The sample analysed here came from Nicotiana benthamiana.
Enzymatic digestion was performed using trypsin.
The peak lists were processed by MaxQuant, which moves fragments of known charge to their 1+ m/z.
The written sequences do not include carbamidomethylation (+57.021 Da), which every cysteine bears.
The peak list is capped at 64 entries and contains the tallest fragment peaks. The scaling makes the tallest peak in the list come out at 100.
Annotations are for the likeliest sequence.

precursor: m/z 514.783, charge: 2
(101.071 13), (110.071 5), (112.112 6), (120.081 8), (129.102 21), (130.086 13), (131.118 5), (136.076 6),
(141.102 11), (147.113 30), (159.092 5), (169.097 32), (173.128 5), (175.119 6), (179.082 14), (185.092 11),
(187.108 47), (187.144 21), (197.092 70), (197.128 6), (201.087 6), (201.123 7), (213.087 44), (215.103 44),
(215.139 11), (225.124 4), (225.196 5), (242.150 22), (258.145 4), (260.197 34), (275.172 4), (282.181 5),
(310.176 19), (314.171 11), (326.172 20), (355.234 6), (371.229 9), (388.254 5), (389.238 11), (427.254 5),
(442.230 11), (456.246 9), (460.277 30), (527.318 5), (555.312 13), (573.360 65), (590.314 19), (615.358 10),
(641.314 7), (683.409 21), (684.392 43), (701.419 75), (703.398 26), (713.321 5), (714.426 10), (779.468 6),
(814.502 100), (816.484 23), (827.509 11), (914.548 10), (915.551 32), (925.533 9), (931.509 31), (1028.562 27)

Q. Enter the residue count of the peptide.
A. Residue count: 9.

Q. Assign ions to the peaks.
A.
y1 147.113
y2 275.172
y3 388.254
y5 590.314
y6 703.398
y7 816.484
y8 931.509
b2 213.087
b3 326.172
b6 641.314
y1-H2O 129.102
y1-NH3 130.086
y2-NH3 258.145
y3-NH3 371.229
a2 185.092
precursor 1028.562
Q immonium 101.071

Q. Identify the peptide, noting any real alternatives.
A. PDILSDLQK
Confidence in the match: high